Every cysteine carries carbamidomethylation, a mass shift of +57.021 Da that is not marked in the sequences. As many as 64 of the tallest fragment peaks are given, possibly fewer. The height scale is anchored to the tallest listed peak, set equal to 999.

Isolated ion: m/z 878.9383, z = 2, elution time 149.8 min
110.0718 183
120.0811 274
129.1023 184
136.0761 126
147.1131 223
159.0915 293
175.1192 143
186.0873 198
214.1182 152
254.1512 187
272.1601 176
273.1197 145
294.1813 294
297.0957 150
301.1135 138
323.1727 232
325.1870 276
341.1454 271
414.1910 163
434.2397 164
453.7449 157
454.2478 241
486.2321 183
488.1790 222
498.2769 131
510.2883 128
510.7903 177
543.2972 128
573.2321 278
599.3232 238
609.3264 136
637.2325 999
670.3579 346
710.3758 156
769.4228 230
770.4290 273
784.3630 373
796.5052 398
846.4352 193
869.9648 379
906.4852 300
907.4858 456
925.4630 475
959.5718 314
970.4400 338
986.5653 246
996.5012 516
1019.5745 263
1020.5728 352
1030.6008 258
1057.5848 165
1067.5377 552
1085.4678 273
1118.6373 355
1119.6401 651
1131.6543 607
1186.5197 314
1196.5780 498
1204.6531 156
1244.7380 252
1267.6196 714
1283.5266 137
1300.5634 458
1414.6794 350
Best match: LGTAFAEAASQTSDIFK
ID confidence: almost certain, 99%
Elemental formula: C78H121N19O27; Theoretical neutral mass: 1755.8679 Da; Error: -3.3 ppm; Order taken from the database: L1-T3, S10-Q11, S13-I15
Labelled peaks: 147.11 (y1+ +K), 294.18 (y2+ +F), 609.33 (y5+ +SDI), 710.38 (y6+ +T), 925.46 (y8+ +SQ), 996.50 (y9+ +A), 1067.54 (y10+ +A), 1196.58 (y11+ +E), 1267.62 (y12+ +A), 1414.68 (y13+ +F), 272.16 (b3+ +LGT), 129.10 (y1-H2O+), 254.15 (b3-H2O+), 325.19 (b4-H2O+), 543.30 (b6-H2O+), 120.08 (imm F)

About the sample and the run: The sample: organism: Gallus gallus; fraction: high-pH fraction 7. Enzymatic digestion was performed using trypsin. Acquired on Q Exactive with HCD.